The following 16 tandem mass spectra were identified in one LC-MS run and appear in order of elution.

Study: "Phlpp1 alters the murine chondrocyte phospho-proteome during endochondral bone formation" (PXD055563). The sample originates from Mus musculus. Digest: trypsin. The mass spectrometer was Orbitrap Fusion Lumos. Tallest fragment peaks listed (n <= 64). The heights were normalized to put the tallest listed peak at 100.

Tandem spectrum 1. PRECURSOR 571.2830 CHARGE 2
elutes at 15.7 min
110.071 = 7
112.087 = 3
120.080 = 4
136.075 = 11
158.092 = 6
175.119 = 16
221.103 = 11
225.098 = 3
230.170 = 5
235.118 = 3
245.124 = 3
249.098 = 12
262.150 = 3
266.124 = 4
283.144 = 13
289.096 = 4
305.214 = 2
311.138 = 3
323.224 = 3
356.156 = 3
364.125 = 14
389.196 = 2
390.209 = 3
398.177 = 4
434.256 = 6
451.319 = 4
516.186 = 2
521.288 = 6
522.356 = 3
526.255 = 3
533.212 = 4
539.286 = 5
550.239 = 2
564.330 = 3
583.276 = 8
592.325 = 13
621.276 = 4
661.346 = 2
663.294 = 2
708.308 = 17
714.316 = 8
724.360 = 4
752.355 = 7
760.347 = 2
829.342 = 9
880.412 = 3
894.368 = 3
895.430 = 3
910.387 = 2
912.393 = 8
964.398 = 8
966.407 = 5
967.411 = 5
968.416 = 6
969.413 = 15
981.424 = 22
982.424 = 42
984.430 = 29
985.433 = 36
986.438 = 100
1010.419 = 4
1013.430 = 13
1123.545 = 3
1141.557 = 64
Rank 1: [TMTpro]-ESAC[Carbamidomethyl]QSR (prob. 0.99)
Error: -0.3 ppm; Share of listed intensity explained: 27%; Backbone bonds with an ion: 6 of 6
Annotated peaks: 112.087 [imm. R-17], 158.092 [y1-17], 175.119 [y1], 245.124 [y2-17], 262.150 [y2], 305.214 [cleaved tag], 311.138 [y5^2], 390.209 [y3], 434.256 [b1], 521.288 [b2], 533.212 [y4-17], 550.239 [y4], 564.330 [a3], 592.325 [b3], 621.276 [y5], 708.308 [y6], 724.360 [a4], 752.355 [b4], 880.412 [b5], 1141.557 [parent]

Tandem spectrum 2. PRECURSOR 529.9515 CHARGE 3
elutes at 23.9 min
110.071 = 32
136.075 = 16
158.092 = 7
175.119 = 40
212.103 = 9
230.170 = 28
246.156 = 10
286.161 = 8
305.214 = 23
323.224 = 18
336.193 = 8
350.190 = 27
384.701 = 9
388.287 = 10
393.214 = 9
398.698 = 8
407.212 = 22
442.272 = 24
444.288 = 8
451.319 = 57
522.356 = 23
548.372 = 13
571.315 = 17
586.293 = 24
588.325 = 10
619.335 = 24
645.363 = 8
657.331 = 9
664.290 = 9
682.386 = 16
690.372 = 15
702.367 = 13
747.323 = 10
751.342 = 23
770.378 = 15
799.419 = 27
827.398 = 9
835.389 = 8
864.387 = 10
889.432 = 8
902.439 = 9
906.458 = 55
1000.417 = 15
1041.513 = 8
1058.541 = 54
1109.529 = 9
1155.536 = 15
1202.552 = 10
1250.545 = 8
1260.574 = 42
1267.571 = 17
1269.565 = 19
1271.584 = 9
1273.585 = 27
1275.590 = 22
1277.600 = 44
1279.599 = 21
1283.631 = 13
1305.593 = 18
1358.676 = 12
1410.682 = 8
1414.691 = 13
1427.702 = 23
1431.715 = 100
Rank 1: [TMTpro]-RSNEDC[Carbamidomethyl]AK[TMTpro] (prob. 0.90)
Error: -0.3 ppm; Share of listed intensity explained: 16%; Backbone bonds with an ion: 3 of 7; Species: Mus musculus
Annotated peaks: 305.214 [cleaved tag], 451.319 [y1], 522.356 [y2], 645.363 [b3-17], 682.386 [y3], 889.432 [b5-17], 906.458 [b5], 1109.529 [y7-18]

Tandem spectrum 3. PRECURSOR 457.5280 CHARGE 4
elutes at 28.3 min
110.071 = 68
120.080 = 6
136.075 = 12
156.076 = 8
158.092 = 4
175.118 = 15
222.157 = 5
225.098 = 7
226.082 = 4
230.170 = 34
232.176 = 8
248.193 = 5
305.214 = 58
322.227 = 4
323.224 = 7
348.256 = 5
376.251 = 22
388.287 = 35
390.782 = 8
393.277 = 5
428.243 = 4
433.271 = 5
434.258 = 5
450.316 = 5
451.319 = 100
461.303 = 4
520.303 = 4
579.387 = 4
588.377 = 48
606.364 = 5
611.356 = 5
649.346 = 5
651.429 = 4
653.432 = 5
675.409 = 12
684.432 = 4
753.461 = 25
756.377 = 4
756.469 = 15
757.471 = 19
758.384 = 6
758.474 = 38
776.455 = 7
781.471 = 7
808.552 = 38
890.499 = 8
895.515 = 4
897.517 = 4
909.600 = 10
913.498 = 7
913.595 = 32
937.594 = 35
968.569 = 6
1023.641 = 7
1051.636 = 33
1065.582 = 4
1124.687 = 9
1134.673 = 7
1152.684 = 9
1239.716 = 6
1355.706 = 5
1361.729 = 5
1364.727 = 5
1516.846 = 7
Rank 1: [TMTpro]-AK[TMTpro]ENTSHK[TMTpro] (prob. 0.99)
Error: -0.2 ppm; Share of listed intensity explained: 55%; Backbone bonds with an ion: 7 of 7; Species: Mus musculus
Annotated peaks: 110.071 [imm. H], 225.098 [SH internal], 305.214 [cleaved tag], 348.256 [a1], 376.251 [b1], 451.319 [y1], 588.377 [y2], 611.356 [b6-18^2], 675.409 [y3], 776.455 [y4], 808.552 [b2], 890.499 [y5], 909.600 [a3], 937.594 [b3], 1023.641 [a4], 1051.636 [b4], 1124.687 [a5], 1134.673 [b5-18], 1152.684 [b5], 1239.716 [b6]

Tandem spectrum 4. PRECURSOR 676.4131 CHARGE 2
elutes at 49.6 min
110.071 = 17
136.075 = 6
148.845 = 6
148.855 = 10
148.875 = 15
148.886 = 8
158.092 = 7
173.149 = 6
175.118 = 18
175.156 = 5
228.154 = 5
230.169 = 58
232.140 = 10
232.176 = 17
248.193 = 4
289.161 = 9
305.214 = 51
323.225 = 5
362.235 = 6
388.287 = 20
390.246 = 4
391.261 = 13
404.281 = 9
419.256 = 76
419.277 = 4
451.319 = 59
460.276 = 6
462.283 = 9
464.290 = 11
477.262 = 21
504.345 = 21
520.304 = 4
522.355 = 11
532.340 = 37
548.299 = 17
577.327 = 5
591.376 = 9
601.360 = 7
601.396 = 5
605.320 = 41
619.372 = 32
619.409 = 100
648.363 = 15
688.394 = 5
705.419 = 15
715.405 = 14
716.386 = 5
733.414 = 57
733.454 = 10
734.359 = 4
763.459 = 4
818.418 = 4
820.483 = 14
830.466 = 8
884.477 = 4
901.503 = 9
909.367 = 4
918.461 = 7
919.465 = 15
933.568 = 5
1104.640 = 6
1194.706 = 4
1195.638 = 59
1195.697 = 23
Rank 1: [TMTpro]-NLSNPAK[TMTpro] (prob. 0.99)
Error: +0.0 ppm; Share of listed intensity explained: 52%; Backbone bonds with an ion: 6 of 6; Species: Mus musculus
Annotated peaks: 305.214 [cleaved tag], 391.261 [a1], 419.256 [b1], 451.319 [y1], 504.345 [a2], 522.355 [y2], 532.340 [b2], 591.376 [a3], 601.360 [b3-18], 601.396 [y3-18], 619.372 [b3], 619.409 [y3], 705.419 [a4], 715.405 [b4-18], 716.386 [b4-17], 733.414 [b4], 733.454 [y4], 820.483 [y5], 830.466 [b5], 884.477 [b6-17], 901.503 [b6], 933.568 [y6]

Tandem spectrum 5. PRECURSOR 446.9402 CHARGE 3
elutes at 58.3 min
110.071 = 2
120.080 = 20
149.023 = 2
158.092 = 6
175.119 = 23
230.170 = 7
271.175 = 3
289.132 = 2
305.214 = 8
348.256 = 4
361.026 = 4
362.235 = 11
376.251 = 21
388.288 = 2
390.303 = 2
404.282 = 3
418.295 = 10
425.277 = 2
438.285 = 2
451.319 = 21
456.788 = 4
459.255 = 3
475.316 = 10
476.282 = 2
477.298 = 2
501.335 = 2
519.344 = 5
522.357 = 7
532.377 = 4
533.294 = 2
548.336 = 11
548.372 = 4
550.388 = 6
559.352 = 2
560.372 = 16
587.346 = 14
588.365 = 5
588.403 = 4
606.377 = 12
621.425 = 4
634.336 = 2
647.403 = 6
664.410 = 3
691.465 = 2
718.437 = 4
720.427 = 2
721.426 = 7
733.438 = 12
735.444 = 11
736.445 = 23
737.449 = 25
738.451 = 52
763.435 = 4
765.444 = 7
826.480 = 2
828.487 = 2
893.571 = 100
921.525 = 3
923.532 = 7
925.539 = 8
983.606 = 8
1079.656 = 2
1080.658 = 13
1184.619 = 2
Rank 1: [TMTpro]-GPQMAVK[TMTpro] (prob. 0.90)
Error: +0.1 ppm; Share of listed intensity explained: 14%; Backbone bonds with an ion: 5 of 6; Species: Mus musculus
Annotated peaks: 305.214 [cleaved tag], 362.235 [b1], 451.319 [y1], 532.377 [y2-18], 550.388 [y2], 559.352 [a3], 587.346 [b3], 621.425 [y3], 735.444 [y4-17]

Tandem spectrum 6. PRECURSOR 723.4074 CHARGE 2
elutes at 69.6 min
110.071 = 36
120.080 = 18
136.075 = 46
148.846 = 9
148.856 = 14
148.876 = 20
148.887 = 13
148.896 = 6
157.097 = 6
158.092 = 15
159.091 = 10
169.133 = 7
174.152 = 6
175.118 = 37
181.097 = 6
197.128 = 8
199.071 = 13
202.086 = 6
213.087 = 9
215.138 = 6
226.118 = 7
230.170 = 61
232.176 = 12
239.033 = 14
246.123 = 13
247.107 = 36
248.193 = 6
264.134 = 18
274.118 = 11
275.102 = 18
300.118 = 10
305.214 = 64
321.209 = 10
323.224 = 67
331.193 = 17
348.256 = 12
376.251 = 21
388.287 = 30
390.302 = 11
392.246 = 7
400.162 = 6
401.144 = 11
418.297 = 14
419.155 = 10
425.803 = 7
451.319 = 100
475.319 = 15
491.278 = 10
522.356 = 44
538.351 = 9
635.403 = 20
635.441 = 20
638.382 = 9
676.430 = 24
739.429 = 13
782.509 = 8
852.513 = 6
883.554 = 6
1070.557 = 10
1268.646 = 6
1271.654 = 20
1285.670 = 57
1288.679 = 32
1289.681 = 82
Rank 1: [TMTpro]-AVYTLYQQR (prob. 0.90)
Error: +0.2 ppm; Share of listed intensity explained: 19%; Backbone bonds with an ion: 6 of 8; Species: Mus musculus
Annotated peaks: 136.075 [imm. Y], 158.092 [y1-17], 175.118 [y1], 305.214 [cleaved tag], 348.256 [a1], 376.251 [b1], 475.319 [b2], 638.382 [b3], 739.429 [b4], 852.513 [b5], 1070.557 [y8]

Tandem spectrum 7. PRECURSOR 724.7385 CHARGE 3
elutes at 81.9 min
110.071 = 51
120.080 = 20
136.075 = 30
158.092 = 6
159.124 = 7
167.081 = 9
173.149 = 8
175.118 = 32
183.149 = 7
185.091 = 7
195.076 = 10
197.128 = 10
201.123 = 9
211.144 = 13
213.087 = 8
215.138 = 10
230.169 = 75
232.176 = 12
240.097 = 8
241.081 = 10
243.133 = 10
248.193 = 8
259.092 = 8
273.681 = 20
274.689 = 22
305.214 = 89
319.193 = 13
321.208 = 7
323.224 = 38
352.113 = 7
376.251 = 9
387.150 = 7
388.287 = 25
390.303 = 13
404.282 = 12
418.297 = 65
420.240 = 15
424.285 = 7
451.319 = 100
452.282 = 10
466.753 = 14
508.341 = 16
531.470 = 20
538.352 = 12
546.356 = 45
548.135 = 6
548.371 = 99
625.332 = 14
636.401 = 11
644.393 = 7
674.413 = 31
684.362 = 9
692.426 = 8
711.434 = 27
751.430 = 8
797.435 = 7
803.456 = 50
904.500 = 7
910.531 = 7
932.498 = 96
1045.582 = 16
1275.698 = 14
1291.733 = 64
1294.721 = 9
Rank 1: [TMTpro]-LQQEELETSVYPK[TMTpro] (prob. 0.99)
Error: -1.6 ppm; Share of listed intensity explained: 52%; Backbone bonds with an ion: 9 of 12; Species: Mus musculus
Annotated peaks: 136.075 [imm. Y], 215.138 [EL-28 internal], 241.081 [EE-18 internal], 243.133 [EL internal], 259.092 [EE internal], 274.689 [y2^2], 305.214 [cleaved tag], 387.150 [QEE internal], 390.303 [a1], 418.297 [b1], 451.319 [y1], 546.356 [b2], 548.371 [y2], 674.413 [b3], 711.434 [y3], 803.456 [b4], 904.500 [a5], 932.498 [b5], 1045.582 [b6]

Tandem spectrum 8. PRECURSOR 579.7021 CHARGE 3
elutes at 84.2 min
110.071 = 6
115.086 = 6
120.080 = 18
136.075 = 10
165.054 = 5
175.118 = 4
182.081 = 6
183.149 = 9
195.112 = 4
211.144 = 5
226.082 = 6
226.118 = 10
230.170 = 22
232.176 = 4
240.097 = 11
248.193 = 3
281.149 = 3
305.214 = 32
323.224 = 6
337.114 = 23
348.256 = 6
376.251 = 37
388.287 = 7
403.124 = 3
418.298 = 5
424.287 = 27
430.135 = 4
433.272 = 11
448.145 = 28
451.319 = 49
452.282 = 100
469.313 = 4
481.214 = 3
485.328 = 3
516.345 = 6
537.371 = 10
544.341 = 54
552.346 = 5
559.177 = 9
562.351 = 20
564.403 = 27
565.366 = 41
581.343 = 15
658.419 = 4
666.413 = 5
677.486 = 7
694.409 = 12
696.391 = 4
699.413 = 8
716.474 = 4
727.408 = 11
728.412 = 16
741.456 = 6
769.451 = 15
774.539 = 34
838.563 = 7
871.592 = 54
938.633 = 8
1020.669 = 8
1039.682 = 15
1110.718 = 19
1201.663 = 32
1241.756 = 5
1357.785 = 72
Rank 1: [TMTpro]-APAPQPPPILK[TMTpro] (prob. 0.99)
Error: -0.1 ppm; Share of listed intensity explained: 32%; Backbone bonds with an ion: 8 of 10; Species: Mus musculus
Annotated peaks: 305.214 [cleaved tag], 348.256 [a1], 376.251 [b1], 451.319 [y1], 516.345 [a3], 544.341 [b3], 564.403 [y2], 677.486 [y3], 741.456 [a5], 769.451 [b5], 774.539 [y4], 871.592 [y5]

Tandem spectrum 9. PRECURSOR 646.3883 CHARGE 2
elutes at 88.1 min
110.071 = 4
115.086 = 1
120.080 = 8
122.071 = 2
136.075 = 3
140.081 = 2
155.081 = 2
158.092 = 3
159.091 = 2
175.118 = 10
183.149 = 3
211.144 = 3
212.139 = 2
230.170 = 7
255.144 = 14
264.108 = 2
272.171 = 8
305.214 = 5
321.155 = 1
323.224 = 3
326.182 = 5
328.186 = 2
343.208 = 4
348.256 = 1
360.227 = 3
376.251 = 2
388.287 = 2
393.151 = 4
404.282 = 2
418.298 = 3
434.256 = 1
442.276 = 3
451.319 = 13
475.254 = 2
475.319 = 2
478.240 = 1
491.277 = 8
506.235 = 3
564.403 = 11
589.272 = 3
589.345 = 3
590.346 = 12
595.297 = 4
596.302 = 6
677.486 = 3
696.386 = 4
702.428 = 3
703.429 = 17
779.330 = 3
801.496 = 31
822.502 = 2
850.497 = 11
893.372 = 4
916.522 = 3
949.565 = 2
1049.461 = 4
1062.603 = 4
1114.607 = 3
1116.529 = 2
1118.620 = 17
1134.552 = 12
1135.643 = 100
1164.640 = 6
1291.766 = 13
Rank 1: [TMTpro]-ADVLFVAPR (prob. 0.99)
Error: -0.0 ppm; Share of listed intensity explained: 41%; Backbone bonds with an ion: 8 of 8; Species: Mus musculus
Annotated peaks: 120.080 [imm. F], 158.092 [y1-17], 175.118 [y1], 255.144 [y2-17], 272.171 [y2], 305.214 [cleaved tag], 326.182 [y3-17], 328.186 [DVL internal], 343.208 [y3], 348.256 [a1], 360.227 [VLF internal], 376.251 [b1], 442.276 [y4], 475.254 [DVLF internal], 491.277 [b2], 589.345 [y5], 590.346 [b3], 702.428 [y6], 703.429 [b4], 801.496 [y7], 822.502 [a5], 850.497 [b5], 916.522 [y8], 949.565 [b6], 1291.766 [parent]

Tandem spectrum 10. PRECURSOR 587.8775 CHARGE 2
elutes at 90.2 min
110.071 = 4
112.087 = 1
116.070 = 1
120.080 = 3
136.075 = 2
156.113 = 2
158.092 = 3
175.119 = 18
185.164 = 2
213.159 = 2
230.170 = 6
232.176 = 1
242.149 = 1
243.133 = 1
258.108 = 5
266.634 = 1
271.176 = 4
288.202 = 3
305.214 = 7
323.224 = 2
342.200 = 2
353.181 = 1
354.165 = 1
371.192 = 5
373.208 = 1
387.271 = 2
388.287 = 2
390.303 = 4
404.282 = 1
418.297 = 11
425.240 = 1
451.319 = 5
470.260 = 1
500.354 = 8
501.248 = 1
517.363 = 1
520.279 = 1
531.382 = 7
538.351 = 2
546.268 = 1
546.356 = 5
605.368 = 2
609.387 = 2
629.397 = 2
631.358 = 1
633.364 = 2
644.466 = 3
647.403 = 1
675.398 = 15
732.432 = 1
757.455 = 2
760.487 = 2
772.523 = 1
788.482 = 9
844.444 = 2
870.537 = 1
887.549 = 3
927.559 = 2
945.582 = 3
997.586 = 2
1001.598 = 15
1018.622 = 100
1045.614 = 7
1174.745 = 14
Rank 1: [TMTpro]-LQELVLR (prob. 0.99)
Error: -0.1 ppm; Share of listed intensity explained: 39%; Backbone bonds with an ion: 6 of 6
Annotated peaks: 112.087 [imm. R-17], 158.092 [y1-17], 175.119 [y1], 271.176 [y2-17], 288.202 [y2], 305.214 [cleaved tag], 342.200 [ELV internal], 353.181 [QEL-18 internal], 371.192 [QEL internal], 387.271 [y3], 390.303 [a1], 418.297 [b1], 470.260 [QELV internal], 500.354 [y4], 546.356 [b2], 629.397 [y5], 647.403 [a3], 675.398 [b3], 757.455 [y6], 760.487 [a4], 788.482 [b4], 887.549 [b5], 1174.745 [parent]

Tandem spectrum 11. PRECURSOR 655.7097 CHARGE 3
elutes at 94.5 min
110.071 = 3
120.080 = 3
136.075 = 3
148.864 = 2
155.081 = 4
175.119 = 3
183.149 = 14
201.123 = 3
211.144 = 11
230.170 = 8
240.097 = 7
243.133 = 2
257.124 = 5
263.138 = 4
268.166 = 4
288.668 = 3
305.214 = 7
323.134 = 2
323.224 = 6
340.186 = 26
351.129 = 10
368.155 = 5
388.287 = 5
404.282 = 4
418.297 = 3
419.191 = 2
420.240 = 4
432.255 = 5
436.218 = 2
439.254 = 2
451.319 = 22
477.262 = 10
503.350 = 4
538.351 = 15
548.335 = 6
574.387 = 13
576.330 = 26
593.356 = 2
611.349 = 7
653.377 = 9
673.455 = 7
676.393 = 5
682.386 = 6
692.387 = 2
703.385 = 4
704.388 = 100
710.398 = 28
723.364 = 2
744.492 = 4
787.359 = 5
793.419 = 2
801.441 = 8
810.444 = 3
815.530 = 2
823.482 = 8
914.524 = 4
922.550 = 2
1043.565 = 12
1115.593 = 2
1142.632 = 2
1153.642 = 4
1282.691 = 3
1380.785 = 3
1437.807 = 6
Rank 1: [TMTpro]-DGVQPLEVLGDSK[TMTpro] (prob. 0.99)
Error: -0.1 ppm; Share of listed intensity explained: 65%; Backbone bonds with an ion: 12 of 12; Species: Mus musculus
Annotated peaks: 183.149 [PL-28 internal], 211.144 [PL internal], 243.133 [LE internal], 305.214 [cleaved tag], 340.186 [PLE internal], 420.240 [b1], 439.254 [PLEV internal], 451.319 [y1], 477.262 [b2], 538.351 [y2], 548.335 [a3], 576.330 [b3], 653.377 [y3], 676.393 [a4], 692.387 [y4-18], 704.388 [b4], 710.398 [y4], 801.441 [b5], 823.482 [y5], 914.524 [b6], 922.550 [y6], 1043.565 [b7], 1142.632 [b8]

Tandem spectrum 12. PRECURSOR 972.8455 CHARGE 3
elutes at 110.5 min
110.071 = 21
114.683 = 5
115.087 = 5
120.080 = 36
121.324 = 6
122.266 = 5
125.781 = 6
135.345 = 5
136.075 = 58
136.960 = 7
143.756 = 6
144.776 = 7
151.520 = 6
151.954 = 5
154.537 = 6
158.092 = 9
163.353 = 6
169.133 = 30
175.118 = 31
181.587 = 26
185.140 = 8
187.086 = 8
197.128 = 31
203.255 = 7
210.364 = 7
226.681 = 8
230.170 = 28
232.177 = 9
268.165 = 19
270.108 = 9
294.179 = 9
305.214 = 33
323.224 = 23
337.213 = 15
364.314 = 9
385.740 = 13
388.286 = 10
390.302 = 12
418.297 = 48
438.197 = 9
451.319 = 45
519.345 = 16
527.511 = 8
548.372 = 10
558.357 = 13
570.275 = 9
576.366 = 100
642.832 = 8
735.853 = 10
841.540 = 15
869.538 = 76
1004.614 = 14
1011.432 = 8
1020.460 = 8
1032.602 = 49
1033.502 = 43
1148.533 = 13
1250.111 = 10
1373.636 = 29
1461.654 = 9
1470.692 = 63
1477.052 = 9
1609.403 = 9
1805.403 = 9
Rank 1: [TMTpro]-LTGPPVYPVAFPPQDSVQQWTER (prob. 0.90)
Error: +0.1 ppm; Share of listed intensity explained: 65%; Backbone bonds with an ion: 10 of 22; Species: Mus musculus
Annotated peaks: 120.080 [imm. F], 136.075 [imm. Y], 158.092 [y1-17], 169.133 [PV-28 internal], 175.118 [y1], 197.128 [PV internal], 268.165 [PVA internal], 294.179 [PPV internal], 305.214 [cleaved tag], 390.302 [a1], 418.297 [b1], 438.197 [PPQD internal], 519.345 [b2], 548.372 [a3], 558.357 [b3-18], 576.366 [b3], 735.853 [y12^2], 841.540 [a6], 869.538 [b6], 1032.602 [b7], 1033.502 [y8], 1148.533 [y9], 1250.111 [y22^2], 1373.636 [y11], 1470.692 [y12]

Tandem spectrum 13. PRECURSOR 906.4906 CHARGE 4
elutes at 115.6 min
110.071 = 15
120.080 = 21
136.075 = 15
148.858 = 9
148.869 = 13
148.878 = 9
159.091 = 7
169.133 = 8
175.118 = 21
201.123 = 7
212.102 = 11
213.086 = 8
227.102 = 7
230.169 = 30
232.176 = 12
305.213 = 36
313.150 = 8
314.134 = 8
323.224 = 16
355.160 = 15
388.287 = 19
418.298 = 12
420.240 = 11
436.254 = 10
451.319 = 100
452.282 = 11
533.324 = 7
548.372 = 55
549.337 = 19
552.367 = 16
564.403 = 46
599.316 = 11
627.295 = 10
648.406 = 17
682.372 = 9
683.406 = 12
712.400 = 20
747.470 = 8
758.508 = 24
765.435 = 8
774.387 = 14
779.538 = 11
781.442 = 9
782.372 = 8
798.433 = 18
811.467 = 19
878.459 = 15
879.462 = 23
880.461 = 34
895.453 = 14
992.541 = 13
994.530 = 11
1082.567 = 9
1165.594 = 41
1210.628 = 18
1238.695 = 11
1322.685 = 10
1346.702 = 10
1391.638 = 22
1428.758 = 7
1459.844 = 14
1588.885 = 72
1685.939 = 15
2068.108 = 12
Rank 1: [TMTpro]-DIMSIYK[TMTpro]EPPPGMFVVPDTVDMTK[TMTpro] (prob. 0.90)
Error: +0.4 ppm; Share of listed intensity explained: 34%; Backbone bonds with an ion: 11 of 23; Species: Mus musculus
Annotated peaks: 120.080 [imm. F], 136.075 [imm. Y], 305.213 [cleaved tag], 314.134 [PDT internal], 420.240 [b1], 451.319 [y1], 533.324 [b2], 552.367 [y2], 627.295 [PPPGMF internal], 683.406 [y3], 798.433 [y4], 1210.628 [y8], 1459.844 [b7], 1588.885 [b8], 1685.939 [b9], 2068.108 [b13]

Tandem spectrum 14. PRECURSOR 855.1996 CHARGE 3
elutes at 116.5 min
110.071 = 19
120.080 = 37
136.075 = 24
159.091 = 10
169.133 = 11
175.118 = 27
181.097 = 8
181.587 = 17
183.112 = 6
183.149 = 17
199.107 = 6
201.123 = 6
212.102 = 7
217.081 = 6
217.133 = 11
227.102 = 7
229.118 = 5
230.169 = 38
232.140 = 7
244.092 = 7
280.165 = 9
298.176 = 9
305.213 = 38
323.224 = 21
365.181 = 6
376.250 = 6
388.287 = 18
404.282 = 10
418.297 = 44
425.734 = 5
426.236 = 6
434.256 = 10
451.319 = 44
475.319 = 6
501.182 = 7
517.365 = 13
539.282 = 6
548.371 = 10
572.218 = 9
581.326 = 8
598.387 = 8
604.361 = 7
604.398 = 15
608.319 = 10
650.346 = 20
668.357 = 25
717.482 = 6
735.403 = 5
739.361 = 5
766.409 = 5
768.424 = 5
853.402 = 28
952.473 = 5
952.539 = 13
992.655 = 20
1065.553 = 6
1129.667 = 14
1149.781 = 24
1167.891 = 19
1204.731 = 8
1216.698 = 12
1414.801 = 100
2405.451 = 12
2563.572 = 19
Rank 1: [TMTpro]-LVSLK[TMTpro]PTSGPVLTIGLFGR (prob. 0.99)
Error: +0.4 ppm; Share of listed intensity explained: 38%; Backbone bonds with an ion: 9 of 18; Species: Mus musculus
Annotated peaks: 120.080 [imm. F], 175.118 [y1], 232.140 [y2], 305.213 [cleaved tag], 418.297 [b1], 517.365 [b2], 539.282 [PTSGPV internal], 604.398 [b3], 717.482 [b4], 1129.667 [y11], 1149.781 [b5], 1216.698 [y12], 1414.801 [y14], 2563.572 [parent]
Looks chimeric with: [TMTpro]-SSEMNVLIPTEGGDFNEFPVPEQFK[TMTpro], charge 4, m/z 855.69; its peaks: 451.319 [y1], 598.387 [y2], 608.319 [b3], 739.361 [b4], 853.402 [b5], 952.473 [b6], 952.539 [y5], 1065.553 [b7]

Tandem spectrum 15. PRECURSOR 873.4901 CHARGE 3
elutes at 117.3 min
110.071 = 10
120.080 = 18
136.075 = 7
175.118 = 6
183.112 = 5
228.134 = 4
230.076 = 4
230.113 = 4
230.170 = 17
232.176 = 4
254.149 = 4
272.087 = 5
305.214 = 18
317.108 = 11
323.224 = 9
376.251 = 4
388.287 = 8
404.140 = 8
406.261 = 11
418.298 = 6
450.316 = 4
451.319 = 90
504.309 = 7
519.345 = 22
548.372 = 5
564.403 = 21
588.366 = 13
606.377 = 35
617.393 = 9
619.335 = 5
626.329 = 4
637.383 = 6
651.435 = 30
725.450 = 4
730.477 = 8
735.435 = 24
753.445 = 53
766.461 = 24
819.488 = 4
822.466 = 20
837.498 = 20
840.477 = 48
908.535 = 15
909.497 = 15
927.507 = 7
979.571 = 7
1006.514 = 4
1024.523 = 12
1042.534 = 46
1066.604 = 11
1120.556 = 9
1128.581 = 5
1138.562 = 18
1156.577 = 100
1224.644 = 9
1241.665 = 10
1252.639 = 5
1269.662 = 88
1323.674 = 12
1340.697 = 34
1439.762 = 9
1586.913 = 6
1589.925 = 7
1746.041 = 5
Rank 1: [TMTpro]-TLSFSSDNIAVLSAAADSIK[TMTpro] (prob. 0.99)
Error: +0.9 ppm; Share of listed intensity explained: 84%; Backbone bonds with an ion: 19 of 19; Species: Mus musculus
Annotated peaks: 120.080 [imm. F], 228.134 [NI internal], 230.076 [DN internal], 230.113 [SAA internal], 305.214 [cleaved tag], 317.108 [SDN internal], 404.140 [SSDN internal], 406.261 [b1], 451.319 [y1], 519.345 [b2], 564.403 [y2], 588.366 [b3-18], 606.377 [b3], 651.435 [y3], 725.450 [a4], 735.435 [b4-18], 753.445 [b4], 766.461 [y4], 819.488 [y5-18], 822.466 [b5-18], 837.498 [y5], 840.477 [b5], 908.535 [y6], 909.497 [b6-18], 927.507 [b6], 979.571 [y7], 1024.523 [b7-18], 1042.534 [b7], 1066.604 [y8], 1128.581 [a8], 1138.562 [b8-18], 1156.577 [b8], 1241.665 [a9], 1252.639 [b9-17], 1269.662 [b9], 1323.674 [b10-17], 1340.697 [b10], 1439.762 [b11]

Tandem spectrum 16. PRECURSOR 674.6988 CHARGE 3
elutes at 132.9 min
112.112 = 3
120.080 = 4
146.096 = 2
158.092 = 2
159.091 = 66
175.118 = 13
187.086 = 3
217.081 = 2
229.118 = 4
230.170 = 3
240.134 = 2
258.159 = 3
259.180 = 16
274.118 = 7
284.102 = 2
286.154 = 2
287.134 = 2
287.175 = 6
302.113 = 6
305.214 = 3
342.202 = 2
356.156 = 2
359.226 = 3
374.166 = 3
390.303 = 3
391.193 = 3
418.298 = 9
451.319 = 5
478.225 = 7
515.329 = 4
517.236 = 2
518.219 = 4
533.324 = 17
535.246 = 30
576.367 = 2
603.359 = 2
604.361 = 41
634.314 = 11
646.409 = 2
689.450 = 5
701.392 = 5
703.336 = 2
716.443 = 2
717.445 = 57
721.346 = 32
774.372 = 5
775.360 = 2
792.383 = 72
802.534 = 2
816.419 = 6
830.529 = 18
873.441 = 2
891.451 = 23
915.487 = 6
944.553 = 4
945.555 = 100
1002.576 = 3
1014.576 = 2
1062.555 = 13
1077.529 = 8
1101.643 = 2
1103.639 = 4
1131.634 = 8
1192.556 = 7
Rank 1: [TMTpro]-IDALLDWVASVGSSER (prob. 0.99)
Error: -0.4 ppm; Share of listed intensity explained: 85%; Backbone bonds with an ion: 14 of 15; Species: Mus musculus
Annotated peaks: 158.092 [y1-17], 159.091 [imm. W], 175.118 [y1], 217.081 [SE internal], 229.118 [LD internal], 274.118 [DW-28 internal], 286.154 [y2-18], 287.134 [y2-17], 302.113 [DW internal], 305.214 [cleaved tag], 342.202 [LLD internal], 374.166 [y3-17], 390.303 [a1], 391.193 [y3], 418.298 [b1], 478.225 [y4], 517.236 [y5-18], 518.219 [y5-17], 533.324 [b2], 535.246 [y5], 576.367 [a3], 604.361 [b3], 634.314 [y6], 689.450 [a4], 703.336 [y7-18], 717.445 [b4], 721.346 [y7], 774.372 [y8-18], 775.360 [y8-17], 792.383 [y8], 802.534 [a5], 830.529 [b5], 873.441 [y9-18], 891.451 [y9], 945.555 [b6], 1077.529 [y10], 1103.639 [a7], 1131.634 [b7], 1192.556 [y11]